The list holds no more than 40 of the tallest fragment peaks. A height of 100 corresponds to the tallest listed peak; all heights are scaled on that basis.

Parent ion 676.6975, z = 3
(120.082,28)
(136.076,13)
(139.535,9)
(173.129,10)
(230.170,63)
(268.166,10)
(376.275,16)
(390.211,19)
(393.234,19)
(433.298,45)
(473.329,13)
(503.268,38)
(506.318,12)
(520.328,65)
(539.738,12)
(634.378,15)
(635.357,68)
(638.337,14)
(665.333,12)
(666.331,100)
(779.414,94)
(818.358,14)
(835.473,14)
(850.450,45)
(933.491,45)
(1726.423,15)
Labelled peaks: {"Y immonium": 136.076, "cleaved tag": 230.170, "y1+": 376.275, "y2+": 433.298, "b3+": 503.268, "y3+": 520.328, "y4+": 635.357, "a4+": 638.337, "b4+": 666.331, "b5+": 779.414, "y6+": 835.473, "b6+": 850.450, "b7-H2O+": 933.491}
Candidates, best first:
1. [TMT6plex]-DSAYLATLESLDSGK[TMT6plex]	0.99
Molecular formula: C83[13C]8H148N18[15N]2O31
Theoretical neutral mass: 2027.0828 Da
Precursor error: -6.0 ppm
Share of listed intensity explained: 77%
Bonds covered: 9 of 14
Source protein: Retinal dehydrogenase 2 (aldh1a2, Q90XS8)
Neutral mass: 2027.071 Da

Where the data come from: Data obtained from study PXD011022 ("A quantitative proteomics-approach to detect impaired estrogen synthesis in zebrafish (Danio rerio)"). The material is from Danio rerio. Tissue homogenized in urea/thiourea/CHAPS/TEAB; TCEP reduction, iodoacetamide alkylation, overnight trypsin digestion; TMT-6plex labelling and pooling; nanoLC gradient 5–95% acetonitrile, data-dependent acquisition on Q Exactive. Conditions of this sample: material: testis; time: 21 days exposure. The digesting enzyme was trypsin. The mass spectrometer was Q Exactive.